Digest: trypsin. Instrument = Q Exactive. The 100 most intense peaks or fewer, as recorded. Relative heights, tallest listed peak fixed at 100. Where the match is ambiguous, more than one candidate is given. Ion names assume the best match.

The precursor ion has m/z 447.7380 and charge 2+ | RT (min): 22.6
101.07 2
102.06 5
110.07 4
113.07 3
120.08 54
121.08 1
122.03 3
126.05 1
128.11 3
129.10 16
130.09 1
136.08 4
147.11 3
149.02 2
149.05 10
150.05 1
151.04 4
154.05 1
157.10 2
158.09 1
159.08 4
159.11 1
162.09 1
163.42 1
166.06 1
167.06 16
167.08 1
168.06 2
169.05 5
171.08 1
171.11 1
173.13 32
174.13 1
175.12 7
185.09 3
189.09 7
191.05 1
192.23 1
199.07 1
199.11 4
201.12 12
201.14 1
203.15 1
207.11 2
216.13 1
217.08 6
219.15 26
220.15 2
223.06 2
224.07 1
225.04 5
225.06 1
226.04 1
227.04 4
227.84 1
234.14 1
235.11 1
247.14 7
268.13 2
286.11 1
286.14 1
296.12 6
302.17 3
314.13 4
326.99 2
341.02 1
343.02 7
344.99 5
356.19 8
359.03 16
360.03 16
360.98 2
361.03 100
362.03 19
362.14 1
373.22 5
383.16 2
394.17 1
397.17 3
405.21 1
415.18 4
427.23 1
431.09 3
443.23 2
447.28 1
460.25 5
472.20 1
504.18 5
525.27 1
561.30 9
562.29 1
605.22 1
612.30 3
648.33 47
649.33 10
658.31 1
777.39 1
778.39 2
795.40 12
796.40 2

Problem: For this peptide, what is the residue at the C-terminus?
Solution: Arginine (R).

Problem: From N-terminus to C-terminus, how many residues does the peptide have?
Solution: 8 amino acid residues.

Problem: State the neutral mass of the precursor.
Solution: A neutral mass of 893.461 Da follows from (m/z − 1.00728) × 2.

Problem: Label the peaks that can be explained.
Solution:
mz,ion
175.12,y1
373.22,y3
460.25,y4
561.30,y5
648.33,y6
795.40,y7
247.14,b2
158.09,y1-NH3
356.19,y3-NH3
443.23,y4-NH3
777.39,y7-H2O
219.15,a2
268.13,int(TSP-H2O)
286.14,int(TSP)
120.08,imm F
121.08,imm F isotope
220.15,a2 isotope
649.33,y6 isotope
796.40,y7 isotope

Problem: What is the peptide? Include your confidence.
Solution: VFSTSPTR (confidence 0.99)